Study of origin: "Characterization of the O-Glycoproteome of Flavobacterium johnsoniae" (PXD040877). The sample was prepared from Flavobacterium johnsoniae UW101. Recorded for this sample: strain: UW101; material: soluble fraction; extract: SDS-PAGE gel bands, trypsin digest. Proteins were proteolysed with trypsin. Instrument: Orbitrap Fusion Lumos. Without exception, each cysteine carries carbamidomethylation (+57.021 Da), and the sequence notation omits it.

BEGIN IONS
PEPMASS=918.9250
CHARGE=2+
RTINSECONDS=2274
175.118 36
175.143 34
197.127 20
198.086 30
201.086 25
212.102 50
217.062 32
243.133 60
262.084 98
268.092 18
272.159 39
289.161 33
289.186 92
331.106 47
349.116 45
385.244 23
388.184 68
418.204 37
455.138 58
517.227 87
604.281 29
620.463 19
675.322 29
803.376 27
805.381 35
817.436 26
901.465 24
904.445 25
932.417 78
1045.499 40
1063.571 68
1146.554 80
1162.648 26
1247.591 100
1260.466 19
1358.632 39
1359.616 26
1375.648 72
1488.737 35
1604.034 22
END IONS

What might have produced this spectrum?
M[Oxidation]NSLQTTIEQAWENR
Conf.: very high

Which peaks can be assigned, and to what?
1247.59 [y10] | 262.08 [b2] | 1146.55 [y9] | 932.42 [y7] | 1375.65 [y11] | 243.13 [IE internal] | 331.11 [b3-18] | 349.12 [b3] | 1045.50 [y8] | 1358.63 [y11-17] | 418.20 [y3] | 175.12 [y1] | 1488.74 [y12] | 289.16 [y2] | 198.09 [b2-64] | 604.28 [y4] | 675.32 [y5] | 803.38 [y6]

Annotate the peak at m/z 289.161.
m/z 289.161 = y2; the last 2 residues (NR), charge 1+.

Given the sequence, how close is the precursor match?
m/z (calc) = 918.9309; error = -6.4 ppm.